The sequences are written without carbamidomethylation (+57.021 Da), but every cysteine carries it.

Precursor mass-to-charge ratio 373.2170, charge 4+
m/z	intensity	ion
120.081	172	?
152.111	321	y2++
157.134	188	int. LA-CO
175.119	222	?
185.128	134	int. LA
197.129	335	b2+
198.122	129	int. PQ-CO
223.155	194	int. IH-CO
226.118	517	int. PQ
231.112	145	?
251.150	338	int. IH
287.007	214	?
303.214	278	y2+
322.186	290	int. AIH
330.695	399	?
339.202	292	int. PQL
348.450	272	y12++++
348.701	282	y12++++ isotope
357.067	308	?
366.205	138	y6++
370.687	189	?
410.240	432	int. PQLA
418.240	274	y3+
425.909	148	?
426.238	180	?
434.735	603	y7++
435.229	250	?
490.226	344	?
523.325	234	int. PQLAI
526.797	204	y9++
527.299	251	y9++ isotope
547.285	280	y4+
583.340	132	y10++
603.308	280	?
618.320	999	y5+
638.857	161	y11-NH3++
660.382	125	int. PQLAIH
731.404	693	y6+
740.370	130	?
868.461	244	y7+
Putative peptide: VPQLAIHLAEDRK (0.99)
Modified residues: none; Precursor mass error: -1.6 ppm; Bonds covered: 10 of 12; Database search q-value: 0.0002; Order not shown by the fragments: A5-I6, R12-K13

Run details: This one is from Mycobacterium tuberculosis TBR27. Experimental condition: material: inner membrane domain fraction; medium: Middlebrook 7H9 with OADC. The peptides result from digestion with trypsin. Spectra from Q Exactive.